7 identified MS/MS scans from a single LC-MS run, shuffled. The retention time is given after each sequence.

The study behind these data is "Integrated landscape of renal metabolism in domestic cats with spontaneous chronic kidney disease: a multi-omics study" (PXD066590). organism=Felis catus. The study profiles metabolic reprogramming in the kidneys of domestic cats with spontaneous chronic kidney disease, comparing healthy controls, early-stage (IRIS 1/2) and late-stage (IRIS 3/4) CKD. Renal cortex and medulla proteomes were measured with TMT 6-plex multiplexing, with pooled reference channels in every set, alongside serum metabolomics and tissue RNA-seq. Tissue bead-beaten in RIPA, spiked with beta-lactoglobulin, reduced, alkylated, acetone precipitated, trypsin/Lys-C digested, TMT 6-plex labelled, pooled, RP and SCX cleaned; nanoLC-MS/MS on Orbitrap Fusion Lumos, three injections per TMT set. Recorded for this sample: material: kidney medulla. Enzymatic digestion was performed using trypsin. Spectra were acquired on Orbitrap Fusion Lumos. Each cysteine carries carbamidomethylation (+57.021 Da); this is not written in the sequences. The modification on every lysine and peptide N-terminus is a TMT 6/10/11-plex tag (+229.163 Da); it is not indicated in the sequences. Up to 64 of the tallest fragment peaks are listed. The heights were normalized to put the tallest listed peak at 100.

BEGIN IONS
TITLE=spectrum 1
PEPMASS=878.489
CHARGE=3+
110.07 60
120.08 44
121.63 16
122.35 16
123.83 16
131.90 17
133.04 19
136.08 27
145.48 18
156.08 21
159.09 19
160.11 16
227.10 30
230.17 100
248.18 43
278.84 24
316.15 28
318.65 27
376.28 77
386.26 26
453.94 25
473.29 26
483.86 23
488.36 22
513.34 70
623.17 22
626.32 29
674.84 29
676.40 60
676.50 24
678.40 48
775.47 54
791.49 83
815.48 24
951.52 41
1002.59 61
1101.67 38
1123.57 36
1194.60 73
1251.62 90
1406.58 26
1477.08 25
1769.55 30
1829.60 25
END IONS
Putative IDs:
1. SITFLCGDAGPLAVGAVVYHK (prob. 99%)
Peaks accounted for: [(110.07, "immonium H"), (120.08, "immonium F"), (133.04, "immonium C(cam)"), (136.08, "immonium Y"), (230.17, "cleaved tag"), (376.28, "y1"), (473.29, "y6(2+)"), (513.34, "y2"), (676.40, "y3"), (678.40, "b4"), (775.47, "y4"), (791.49, "b5"), (951.52, "b6"), (1002.59, "y7"), (1101.67, "y8"), (1123.57, "b8"), (1194.60, "b9"), (1251.62, "b10")]
tR = 142.5 min

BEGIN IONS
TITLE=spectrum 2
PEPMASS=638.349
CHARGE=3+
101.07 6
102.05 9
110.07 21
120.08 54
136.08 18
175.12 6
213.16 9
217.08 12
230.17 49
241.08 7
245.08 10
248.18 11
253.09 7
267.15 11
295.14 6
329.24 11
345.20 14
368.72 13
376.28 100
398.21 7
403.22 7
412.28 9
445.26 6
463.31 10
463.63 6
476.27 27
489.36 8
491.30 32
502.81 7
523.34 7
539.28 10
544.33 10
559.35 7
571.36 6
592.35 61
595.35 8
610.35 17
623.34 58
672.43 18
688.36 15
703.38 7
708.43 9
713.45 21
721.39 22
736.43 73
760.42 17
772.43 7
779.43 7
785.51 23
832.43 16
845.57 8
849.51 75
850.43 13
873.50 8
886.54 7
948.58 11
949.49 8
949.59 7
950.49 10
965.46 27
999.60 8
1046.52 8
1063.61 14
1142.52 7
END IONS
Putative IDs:
1. VM(+15.99)FLLVDEETDK (prob. 99%)
Peaks accounted for: [(102.05, "immonium E"), (120.08, "immonium F"), (213.16, "int LV"), (217.08, "int TD"), (230.17, "cleaved tag"), (245.08, "int DE"), (329.24, "b1"), (376.28, "y1"), (412.28, "b2-CH4SO"), (476.27, "b2"), (491.30, "y2"), (559.35, "b3-CH4SO"), (592.35, "y3"), (595.35, "a3"), (623.34, "b3"), (672.43, "b4-CH4SO"), (703.38, "y4-H2O"), (708.43, "a4"), (721.39, "y4"), (736.43, "b4"), (785.51, "b5-CH4SO"), (832.43, "y5-H2O"), (849.51, "b5"), (850.43, "y5"), (948.58, "b6"), (965.46, "y6"), (999.60, "b7-CH4SO"), (1046.52, "y7-H2O"), (1063.61, "b7")]
tR = 140.6 min

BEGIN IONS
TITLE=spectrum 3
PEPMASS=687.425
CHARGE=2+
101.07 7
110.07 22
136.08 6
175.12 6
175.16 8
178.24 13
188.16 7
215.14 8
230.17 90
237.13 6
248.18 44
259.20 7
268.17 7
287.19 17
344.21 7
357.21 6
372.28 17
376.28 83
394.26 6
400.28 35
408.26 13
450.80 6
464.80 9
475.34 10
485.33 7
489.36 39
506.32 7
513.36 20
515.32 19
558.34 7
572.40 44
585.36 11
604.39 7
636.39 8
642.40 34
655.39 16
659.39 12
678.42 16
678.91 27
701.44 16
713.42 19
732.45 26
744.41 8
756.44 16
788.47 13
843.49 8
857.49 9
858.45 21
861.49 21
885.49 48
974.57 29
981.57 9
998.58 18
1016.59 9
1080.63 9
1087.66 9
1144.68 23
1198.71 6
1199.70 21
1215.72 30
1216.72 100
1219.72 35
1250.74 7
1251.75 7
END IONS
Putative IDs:
1. GLLENELK (prob. 99%)
Peaks accounted for: [(230.17, "cleaved tag"), (259.20, "a1"), (287.19, "b1"), (372.28, "a2"), (376.28, "y1"), (400.28, "b2"), (489.36, "y2"), (513.36, "b3"), (642.40, "b4"), (678.42, "parent-H2O(2+)"), (678.91, "parent-NH3(2+)"), (732.45, "y4"), (756.44, "b5"), (857.49, "a6"), (861.49, "y5"), (885.49, "b6"), (974.57, "y6"), (998.58, "b7"), (1087.66, "y7")]
tR = 81.4 min

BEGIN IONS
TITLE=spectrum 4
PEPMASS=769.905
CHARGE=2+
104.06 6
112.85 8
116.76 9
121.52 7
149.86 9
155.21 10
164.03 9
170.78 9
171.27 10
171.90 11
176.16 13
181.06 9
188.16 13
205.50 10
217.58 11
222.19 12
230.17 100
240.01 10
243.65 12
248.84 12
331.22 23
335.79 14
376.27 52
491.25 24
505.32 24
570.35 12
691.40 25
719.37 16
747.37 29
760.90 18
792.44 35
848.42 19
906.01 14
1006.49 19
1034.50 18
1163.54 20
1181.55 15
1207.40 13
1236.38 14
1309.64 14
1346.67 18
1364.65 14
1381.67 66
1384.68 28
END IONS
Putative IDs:
1. TCQQTWEK (prob. 99%)
Peaks accounted for: [(230.17, "cleaved tag"), (331.22, "b1"), (376.27, "y1"), (491.25, "b2"), (505.32, "y2"), (691.40, "y3"), (719.37, "a4"), (747.37, "b4"), (760.90, "parent-H2O(2+)"), (792.44, "y4"), (848.42, "b5"), (1006.49, "a6"), (1034.50, "b6"), (1163.54, "b7")]
tR = 29.1 min

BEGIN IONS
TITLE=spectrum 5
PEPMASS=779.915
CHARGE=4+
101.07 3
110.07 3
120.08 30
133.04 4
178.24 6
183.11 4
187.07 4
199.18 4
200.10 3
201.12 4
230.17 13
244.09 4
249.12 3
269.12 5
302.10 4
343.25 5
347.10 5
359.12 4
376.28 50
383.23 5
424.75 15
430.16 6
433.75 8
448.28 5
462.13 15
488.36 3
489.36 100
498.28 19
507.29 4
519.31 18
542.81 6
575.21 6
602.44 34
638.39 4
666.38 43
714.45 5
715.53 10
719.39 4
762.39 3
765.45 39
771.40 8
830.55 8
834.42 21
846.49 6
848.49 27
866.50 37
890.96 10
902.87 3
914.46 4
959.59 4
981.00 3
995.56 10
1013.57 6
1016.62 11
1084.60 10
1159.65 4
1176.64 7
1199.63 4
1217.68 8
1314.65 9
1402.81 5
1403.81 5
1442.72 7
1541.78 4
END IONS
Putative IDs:
1. AFAFVTFADDQVAQSLCGEDLIIK (prob. 99%)
Peaks accounted for: [(101.07, "immonium Q"), (120.08, "immonium F"), (133.04, "immonium C(cam)"), (183.11, "int VT-H2O"), (187.07, "int AD"), (200.10, "int AQ"), (201.12, "int VT"), (230.17, "cleaved tag"), (244.09, "int DQ"), (249.12, "int TF"), (302.10, "int ADD"), (347.10, "int CGE"), (359.12, "int DDQ"), (376.28, "y1"), (430.16, "int ADDQ"), (448.28, "b2"), (462.13, "int CGED"), (489.36, "y2"), (519.31, "b3"), (602.44, "y3"), (638.39, "a4"), (666.38, "b4"), (715.53, "y4"), (765.45, "b5"), (830.55, "y5"), (848.49, "b6-H2O"), (866.50, "b6"), (959.59, "y6"), (995.56, "b7-H2O"), (1013.57, "b7"), (1016.62, "y7"), (1084.60, "b8"), (1176.64, "y8"), (1199.63, "b9"), (1314.65, "b10"), (1442.72, "b11"), (1541.78, "b12")]
tR = 161.5 min

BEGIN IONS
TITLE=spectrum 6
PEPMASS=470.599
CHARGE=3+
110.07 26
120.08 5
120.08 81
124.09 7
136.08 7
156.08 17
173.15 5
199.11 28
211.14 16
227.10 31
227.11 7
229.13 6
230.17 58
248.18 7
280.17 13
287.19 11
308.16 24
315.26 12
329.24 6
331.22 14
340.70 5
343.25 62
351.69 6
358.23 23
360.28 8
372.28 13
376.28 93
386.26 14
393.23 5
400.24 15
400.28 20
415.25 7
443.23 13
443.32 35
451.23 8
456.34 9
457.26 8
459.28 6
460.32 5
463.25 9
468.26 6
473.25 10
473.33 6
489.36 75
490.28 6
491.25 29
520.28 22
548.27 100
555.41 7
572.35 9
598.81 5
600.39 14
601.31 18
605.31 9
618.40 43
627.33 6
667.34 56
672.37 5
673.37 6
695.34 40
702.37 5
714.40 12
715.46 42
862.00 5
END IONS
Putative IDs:
1. TCGFPEIK (prob. 99%)
Peaks accounted for: [(120.08, "immonium F"), (199.11, "int PE-CO"), (227.10, "int PE"), (230.17, "cleaved tag"), (331.22, "b1"), (358.23, "y4(2+)"), (376.28, "y1"), (463.25, "a2"), (489.36, "y2"), (491.25, "b2"), (520.28, "a3"), (548.27, "b3"), (600.39, "y3-H2O"), (618.40, "y3"), (667.34, "a4"), (695.34, "b4"), (715.46, "y4")]
tR = 72.1 min

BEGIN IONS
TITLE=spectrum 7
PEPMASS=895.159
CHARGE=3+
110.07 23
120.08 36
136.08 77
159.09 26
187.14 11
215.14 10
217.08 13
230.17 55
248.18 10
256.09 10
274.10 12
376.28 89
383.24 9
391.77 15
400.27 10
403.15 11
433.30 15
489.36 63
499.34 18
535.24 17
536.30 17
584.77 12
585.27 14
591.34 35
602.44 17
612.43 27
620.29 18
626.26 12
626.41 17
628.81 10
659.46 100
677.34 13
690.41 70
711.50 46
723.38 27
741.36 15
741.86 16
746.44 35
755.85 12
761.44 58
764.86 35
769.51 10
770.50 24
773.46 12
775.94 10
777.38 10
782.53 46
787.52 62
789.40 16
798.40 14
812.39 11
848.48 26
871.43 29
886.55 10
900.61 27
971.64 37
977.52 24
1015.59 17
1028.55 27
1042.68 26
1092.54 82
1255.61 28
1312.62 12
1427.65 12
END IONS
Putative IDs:
1. M(+15.99)TLVASEDYGDTLAAIQGLLK (prob. 99%)
Peaks accounted for: [(136.08, "immonium Y"), (187.14, "int TL-CO"), (215.14, "int TL"), (217.08, "int SE"), (230.17, "cleaved tag"), (256.09, "int GDT-H2O"), (274.10, "int GDT"), (376.28, "y1"), (403.15, "int ASED"), (489.36, "y2"), (591.34, "b3"), (602.44, "y3"), (626.41, "b4-CH4SO"), (659.46, "y4"), (690.41, "b4"), (761.44, "b5"), (770.50, "y5-NH3"), (787.52, "y5"), (848.48, "b6"), (900.61, "y6"), (971.64, "y7"), (977.52, "b7"), (1028.55, "b8-CH4SO"), (1042.68, "y8"), (1092.54, "b8"), (1255.61, "b9"), (1312.62, "b10"), (1427.65, "b11")]
tR = 156.9 min